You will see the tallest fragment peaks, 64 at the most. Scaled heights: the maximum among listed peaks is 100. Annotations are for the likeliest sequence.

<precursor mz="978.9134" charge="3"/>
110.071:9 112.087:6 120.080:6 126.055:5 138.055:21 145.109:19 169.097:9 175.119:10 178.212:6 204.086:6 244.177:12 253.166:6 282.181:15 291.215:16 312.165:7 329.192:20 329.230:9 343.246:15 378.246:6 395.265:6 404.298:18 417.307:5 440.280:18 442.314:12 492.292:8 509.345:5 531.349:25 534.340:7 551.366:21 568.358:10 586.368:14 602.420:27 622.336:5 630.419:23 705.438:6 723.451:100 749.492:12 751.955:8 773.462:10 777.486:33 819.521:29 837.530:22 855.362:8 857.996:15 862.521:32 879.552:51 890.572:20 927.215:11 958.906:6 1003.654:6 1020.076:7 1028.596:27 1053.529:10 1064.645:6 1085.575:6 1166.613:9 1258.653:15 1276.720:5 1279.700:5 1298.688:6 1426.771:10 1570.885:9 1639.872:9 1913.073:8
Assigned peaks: 175.119 (y1 +R), 329.192 (y3 +PG), 879.552 (y8), 440.280 (y8++), 417.307 (b1 +(itraq4)-K(itraq4)), 531.349 (b2 +N), 630.419 (b3 +V), 777.486 (b4 +F), 890.572 (b5 +I), 1003.654 (b6 +I), 751.955 (b11++), 857.996 (b13++ +PD), 1028.596 (b16++ +IID), 312.165 (y3-NH3), 862.521 (y8-NH3), 1020.076 (b16-NH3++), 602.420 (a3), 749.492 (a4), 282.181 (internal-PAI), 395.265 (internal-PAIL), 551.366 (internal-PAILR), 112.087 (imm. R-NH3), 120.080 (imm. F), 145.109 (intact tag)
Peptide call: (itraq4)-K(itraq4)NVFIIGATNRPDIIDPAILRPGR
ID confidence: 90%
Mods: an iTRAQ 4-plex tag on the N-terminus and an iTRAQ 4-plex tag on K1 | Formula: C127[13C]6H224N38[15N]2O34 | Precursor error: +0.4 ppm | Explained intensity: 46% | Taxon: Mus musculus | Observed mass: 2933.718 Da | Order not fixed by the main ion series: G7-R11, P12-D13, I14-D16, P17-R21, P22-G23

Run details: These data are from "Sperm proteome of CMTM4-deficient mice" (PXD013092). The sample was taken from Mus musculus. Conditions of this sample: material: sperm; itraq mix: Cmtm4 knockout and wild type. The proteins had been digested by trypsin. The instrument was Q Exactive.